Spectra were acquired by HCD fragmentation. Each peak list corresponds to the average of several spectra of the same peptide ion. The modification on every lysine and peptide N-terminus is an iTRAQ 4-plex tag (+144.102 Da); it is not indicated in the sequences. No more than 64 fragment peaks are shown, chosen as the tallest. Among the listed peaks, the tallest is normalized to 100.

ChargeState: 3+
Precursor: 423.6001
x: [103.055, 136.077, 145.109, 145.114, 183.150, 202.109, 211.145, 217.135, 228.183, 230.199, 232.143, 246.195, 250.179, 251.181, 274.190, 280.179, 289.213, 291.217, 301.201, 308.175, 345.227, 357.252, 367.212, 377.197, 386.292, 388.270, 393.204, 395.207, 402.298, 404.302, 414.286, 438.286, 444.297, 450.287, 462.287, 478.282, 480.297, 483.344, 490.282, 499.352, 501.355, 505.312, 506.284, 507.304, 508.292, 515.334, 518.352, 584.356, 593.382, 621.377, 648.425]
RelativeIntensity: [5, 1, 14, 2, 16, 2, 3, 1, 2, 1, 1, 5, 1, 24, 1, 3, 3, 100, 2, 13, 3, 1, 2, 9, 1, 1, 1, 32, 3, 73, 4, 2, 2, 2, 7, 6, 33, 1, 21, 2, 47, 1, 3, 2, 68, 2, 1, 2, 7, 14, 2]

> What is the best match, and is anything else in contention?
YSLLFPLK
Assignment confidence: 0.99

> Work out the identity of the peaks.
136.077: Y immonium
145.109: whole tag
183.150: internal PL-28
211.145: internal PL
251.181: y3(2+)
274.190: y1-17
280.179: a1
291.217: y1
308.175: b1
367.212: a2
377.197: b2-18
386.292: y2-18
395.207: b2
404.302: y2
480.297: a3
483.344: y3-18
490.282: b3-18
501.355: y3
508.292: b3
593.382: a4
621.377: b4
648.425: y4